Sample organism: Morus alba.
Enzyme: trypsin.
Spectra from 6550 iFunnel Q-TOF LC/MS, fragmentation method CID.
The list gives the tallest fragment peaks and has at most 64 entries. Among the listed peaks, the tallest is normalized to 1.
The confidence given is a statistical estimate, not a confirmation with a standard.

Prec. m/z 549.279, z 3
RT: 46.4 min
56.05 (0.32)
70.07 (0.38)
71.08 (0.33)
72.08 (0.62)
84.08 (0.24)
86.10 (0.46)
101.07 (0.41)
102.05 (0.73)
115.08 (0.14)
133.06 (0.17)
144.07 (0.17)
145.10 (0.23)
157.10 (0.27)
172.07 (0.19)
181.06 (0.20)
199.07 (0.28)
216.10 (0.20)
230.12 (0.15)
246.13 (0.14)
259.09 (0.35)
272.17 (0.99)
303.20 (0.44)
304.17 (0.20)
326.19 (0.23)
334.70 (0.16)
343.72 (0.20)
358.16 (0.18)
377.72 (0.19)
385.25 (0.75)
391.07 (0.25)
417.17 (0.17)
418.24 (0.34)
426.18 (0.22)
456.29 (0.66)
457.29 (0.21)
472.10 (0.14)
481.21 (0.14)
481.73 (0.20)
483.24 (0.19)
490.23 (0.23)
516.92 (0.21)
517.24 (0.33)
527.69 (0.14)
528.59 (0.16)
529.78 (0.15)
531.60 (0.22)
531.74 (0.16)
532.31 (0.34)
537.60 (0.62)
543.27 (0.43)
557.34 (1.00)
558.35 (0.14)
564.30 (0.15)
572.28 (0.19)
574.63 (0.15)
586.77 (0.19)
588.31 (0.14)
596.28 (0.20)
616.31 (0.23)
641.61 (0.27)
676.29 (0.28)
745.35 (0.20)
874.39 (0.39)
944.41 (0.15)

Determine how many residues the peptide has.
It has 15 residues.

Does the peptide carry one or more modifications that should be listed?
No, nothing to report.

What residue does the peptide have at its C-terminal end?
Arginine, i.e. R.

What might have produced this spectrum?
PTNGFVEESQTAIPR - 0.99

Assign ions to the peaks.
272.17 y(2)+
385.25 y(3)+
456.29 y(4)+
557.34 y(5)+
517.24 b(5)+
616.31 b(6)+
745.35 b(7)+
874.39 b(8)+
377.72 y(7)-H2O++
944.41 b(9)-NH3+
588.31 a(6)+
543.27 p-H2O+++
304.17 GFV internal
358.16 VEE internal
70.07 P immonium
72.08 V immonium
86.10 L/I immonium
101.07 Q immonium
102.05 E immonium

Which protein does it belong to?
Chalcone synthase 3 (CHS3, A0A0M3STX2), residues 3 to 17; it is shared, with other genes numbering 1.